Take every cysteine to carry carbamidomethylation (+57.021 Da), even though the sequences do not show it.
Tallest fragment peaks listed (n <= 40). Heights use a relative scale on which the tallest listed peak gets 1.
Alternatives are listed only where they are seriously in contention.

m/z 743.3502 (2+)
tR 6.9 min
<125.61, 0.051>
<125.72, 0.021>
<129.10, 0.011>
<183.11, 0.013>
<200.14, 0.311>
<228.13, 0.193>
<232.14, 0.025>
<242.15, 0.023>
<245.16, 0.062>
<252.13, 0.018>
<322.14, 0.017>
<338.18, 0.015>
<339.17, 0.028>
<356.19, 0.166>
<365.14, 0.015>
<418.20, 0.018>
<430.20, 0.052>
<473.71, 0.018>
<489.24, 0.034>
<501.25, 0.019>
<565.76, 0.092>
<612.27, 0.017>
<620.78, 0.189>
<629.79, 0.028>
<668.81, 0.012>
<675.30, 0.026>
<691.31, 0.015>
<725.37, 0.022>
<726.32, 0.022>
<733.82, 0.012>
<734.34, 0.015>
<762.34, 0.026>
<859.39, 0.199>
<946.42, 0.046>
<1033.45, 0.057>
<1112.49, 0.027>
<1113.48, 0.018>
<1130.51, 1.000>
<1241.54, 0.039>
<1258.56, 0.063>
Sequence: NIQPSSPSGEAGEGR
Certainty: high, 99%
Precursor error: +0.2 ppm; Intensity explained: 89%; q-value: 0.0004; Measured neutral mass: 1484.686 Da; Order not fixed by the main ion series: N1-I2, G9-E10, G12-E13, G14-R15
Ions assigned:
<125.61, 0.051> = unknown
<125.72, 0.021> = unknown
<129.10, 0.011> = unknown
<183.11, 0.013> = unknown
<200.14, 0.311> = a2
<228.13, 0.193> = b2
<232.14, 0.025> = y2
<242.15, 0.023> = int IQ
<245.16, 0.062> = unknown
<252.13, 0.018> = unknown
<322.14, 0.017> = unknown
<338.18, 0.015> = b3-H2O
<339.17, 0.028> = b3-NH3
<356.19, 0.166> = b3
<365.14, 0.015> = unknown
<418.20, 0.018> = y4
<430.20, 0.052> = y9^2+
<473.71, 0.018> = y10^2+
<489.24, 0.034> = y5
<501.25, 0.019> = unknown
<565.76, 0.092> = y12^2+
<612.27, 0.017> = unknown
<620.78, 0.189> = y13-H2O^2+
<629.79, 0.028> = y13^2+
<668.81, 0.012> = unknown
<675.30, 0.026> = y7
<691.31, 0.015> = unknown
<725.37, 0.022> = unknown
<726.32, 0.022> = unknown
<733.82, 0.012> = unknown
<734.34, 0.015> = unknown
<762.34, 0.026> = y8
<859.39, 0.199> = y9
<946.42, 0.046> = y10
<1033.45, 0.057> = y11
<1112.49, 0.027> = y12-H2O
<1113.48, 0.018> = y12-NH3
<1130.51, 1.000> = y12
<1241.54, 0.039> = y13-NH3
<1258.56, 0.063> = y13

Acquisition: Taxon: Scophthalmus maximus. Sample conditions: material: liver lipid droplets; time: 48 hours post-injection; treatment: PBS injection (control). Digestion of the proteins employed trypsin. These are HCD spectra acquired on Q Exactive HF.